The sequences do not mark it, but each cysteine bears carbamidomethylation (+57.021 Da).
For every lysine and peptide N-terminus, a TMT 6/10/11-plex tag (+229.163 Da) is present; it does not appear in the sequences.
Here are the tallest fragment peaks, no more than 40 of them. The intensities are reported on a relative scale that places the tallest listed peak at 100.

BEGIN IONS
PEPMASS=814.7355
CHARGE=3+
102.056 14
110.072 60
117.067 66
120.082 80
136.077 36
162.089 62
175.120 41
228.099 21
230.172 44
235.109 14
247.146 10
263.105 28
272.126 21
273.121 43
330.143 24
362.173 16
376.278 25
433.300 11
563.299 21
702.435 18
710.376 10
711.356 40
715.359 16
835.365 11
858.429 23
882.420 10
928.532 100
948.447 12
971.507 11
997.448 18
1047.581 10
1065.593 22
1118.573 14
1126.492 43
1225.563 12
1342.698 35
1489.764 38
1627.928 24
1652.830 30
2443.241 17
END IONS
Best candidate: EFGFGDDEVVFLFPSSGHAR, probability 99%
Modifications: only the fixed ones
Share of listed intensity explained: 40%
Bond coverage: 11 of 19
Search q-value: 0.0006
From protein: Glycosyltransferase (H16_A0901, Q0KD74)
Protein positions: 183-202
Taxon: Cupriavidus necator
Residues whose order the peaks leave open: E1-G3, G5-D6, P14-A19
Matched peaks: 102.056 -> immonium E; 110.072 -> immonium H; 120.082 -> immonium F; 175.120 -> y1; 230.172 -> whole tag; 272.126 -> PSS internal; 563.299 -> b3; 710.376 -> b4; 711.356 -> y7; 858.429 -> y8; 882.420 -> b6; 971.507 -> y9; 997.448 -> b7; 1118.573 -> y10; 1126.492 -> b8; 1225.563 -> b9

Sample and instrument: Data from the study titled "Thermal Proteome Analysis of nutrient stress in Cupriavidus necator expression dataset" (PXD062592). Material from Cupriavidus necator H16 was analysed. Conditions of this sample: strain: H16; material: cells. The protease used was trypsin. Mass spectrometer: Q Exactive. Where isotope peaks gave a fragment's charge, it was converted to its singly charged m/z.